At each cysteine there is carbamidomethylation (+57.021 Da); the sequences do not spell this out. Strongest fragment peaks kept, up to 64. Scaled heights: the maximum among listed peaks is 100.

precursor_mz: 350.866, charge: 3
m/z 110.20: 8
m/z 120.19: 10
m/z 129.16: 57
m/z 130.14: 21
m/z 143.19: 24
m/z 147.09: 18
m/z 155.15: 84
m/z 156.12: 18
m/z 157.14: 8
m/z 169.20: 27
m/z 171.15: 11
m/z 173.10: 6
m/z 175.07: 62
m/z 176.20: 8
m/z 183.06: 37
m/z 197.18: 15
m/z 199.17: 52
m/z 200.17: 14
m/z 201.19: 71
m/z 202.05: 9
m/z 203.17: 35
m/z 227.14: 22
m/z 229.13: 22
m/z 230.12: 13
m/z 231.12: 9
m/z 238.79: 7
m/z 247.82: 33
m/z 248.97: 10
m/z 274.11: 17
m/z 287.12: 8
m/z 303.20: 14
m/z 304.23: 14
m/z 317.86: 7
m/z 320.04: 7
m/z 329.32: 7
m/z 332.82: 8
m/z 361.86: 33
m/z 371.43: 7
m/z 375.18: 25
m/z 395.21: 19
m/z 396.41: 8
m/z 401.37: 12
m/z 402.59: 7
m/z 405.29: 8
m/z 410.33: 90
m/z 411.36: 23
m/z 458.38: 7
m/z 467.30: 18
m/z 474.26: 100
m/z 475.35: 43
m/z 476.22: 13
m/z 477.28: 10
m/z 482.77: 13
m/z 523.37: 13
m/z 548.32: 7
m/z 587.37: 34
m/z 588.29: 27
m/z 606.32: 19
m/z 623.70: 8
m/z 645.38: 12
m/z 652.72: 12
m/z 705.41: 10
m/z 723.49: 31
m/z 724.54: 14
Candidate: VEVAEKFTK (prob. 0.99)
Modifications: none
Chemical formula: C48H79N11O15
Share of listed intensity explained: 18%
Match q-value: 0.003
Protein: Hopanoid biosynthesis associated radical SAM protein HpnJ (hpnJ, A0A1S1P5S0)
Protein's organism: Methylorubrum extorquens
Neutral mass: 1049.576 Da
Order not fixed by the main ion series: V1-E2, A4-E5, F7-T8
Annotated peaks:
ion	m/z
y1	147.09
y3	395.21
y4	523.37
y6	723.49
b2	229.13
y1-H2O	129.16
a2	201.19
immonium F	120.19
y6 M+1	724.54

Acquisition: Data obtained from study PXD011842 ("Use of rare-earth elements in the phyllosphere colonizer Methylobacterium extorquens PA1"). Species: Methylorubrum extorquens PA1. Sample details: strain: PA1; material: bacterial cells. Protein digestion was performed with trypsin. Spectra from Orbitrap Fusion, fragmentation method HCD. The fragment scans are low resolution (about ±0.5 m/z).